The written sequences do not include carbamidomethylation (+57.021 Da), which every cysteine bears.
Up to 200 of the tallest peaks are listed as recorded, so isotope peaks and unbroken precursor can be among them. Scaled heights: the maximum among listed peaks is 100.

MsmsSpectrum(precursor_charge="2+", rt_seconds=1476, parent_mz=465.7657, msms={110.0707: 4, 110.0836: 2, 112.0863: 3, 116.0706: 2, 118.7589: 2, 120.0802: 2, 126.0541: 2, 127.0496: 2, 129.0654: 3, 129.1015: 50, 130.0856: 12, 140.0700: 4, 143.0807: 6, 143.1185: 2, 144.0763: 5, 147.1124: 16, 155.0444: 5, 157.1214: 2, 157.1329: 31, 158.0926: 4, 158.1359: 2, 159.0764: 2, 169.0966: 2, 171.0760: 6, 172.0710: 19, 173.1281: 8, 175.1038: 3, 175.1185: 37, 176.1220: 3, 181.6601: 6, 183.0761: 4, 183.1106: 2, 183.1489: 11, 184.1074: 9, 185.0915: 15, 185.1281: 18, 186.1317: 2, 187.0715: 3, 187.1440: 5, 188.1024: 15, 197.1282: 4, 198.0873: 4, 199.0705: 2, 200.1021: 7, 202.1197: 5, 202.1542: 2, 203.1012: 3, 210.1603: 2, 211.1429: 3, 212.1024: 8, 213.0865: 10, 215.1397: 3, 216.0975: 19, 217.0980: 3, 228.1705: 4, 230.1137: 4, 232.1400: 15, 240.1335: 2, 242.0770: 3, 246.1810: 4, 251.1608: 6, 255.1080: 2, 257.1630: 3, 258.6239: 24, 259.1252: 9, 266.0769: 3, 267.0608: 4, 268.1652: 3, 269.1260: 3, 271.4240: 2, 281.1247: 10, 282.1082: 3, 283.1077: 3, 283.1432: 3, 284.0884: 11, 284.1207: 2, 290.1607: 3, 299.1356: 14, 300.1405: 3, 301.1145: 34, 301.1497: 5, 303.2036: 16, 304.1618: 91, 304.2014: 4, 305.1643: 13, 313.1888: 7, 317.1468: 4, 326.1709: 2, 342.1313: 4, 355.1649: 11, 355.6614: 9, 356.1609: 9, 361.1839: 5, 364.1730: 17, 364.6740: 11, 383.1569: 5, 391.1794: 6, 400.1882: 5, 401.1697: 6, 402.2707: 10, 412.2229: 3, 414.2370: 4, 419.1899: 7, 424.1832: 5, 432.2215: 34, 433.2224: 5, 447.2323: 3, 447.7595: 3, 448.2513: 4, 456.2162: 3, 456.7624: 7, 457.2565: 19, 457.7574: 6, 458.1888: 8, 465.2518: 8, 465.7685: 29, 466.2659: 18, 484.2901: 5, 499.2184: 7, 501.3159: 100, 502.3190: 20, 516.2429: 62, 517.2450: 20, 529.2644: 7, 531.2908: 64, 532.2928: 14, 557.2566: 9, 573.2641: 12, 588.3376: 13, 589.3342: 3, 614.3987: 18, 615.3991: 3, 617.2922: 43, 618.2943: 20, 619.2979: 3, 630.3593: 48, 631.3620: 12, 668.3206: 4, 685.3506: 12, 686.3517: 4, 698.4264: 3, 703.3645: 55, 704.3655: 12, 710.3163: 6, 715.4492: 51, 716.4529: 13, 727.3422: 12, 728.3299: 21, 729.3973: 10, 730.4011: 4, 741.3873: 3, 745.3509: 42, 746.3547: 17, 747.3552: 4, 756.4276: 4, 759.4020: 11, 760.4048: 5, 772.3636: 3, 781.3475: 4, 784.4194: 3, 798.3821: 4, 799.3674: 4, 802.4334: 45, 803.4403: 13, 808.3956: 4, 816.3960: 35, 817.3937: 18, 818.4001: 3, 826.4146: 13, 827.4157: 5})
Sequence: KVDGEVGVK
Match confidence: 0.90
PTMs: none
Chemical formula: C40H71N11O14
Theoretical neutral mass: 929.5182 Da
Share of listed intensity explained: 19%
Source protein: Fructose-bisphosphate aldolase (fba, P9WQA3)
Location: 300-308
Precursor neutral mass: 929.517 Da
Peptide ends: one end was not made by the enzyme
Peak identities: 129.1015: y1-H2O | 130.0856: y1-NH3 | 147.1124: y1 | 210.1603: b2-H2O | 211.1429: b2-NH3 | 228.1705: b2 | 246.1810: y2 | 303.2036: y3 | 326.1709: b3-NH3 | 402.2707: y4 | 456.7624: p-H2O++ | 457.2565: p-NH3++ | 457.7574: p-NH3++ iso1 | 465.7685: p++ | 466.2659: p++ iso1 | 529.2644: b5 | 588.3376: y6 | 668.3206: b7-NH3 | 685.3506: b7 | 686.3517: b7 iso1 | 703.3645: y7 | 704.3655: y7 iso1 | 756.4276: a8 | 784.4194: b8 | 802.4334: y8 | 803.4403: y8 iso1

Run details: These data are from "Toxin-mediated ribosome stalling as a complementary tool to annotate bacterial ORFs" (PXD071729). Taxon: Mycobacterium tuberculosis H37Rv. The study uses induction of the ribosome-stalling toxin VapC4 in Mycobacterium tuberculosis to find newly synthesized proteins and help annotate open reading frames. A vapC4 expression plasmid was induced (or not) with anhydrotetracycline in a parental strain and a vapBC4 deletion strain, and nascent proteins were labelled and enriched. Protease used: trypsin. Spectra from Orbitrap Eclipse.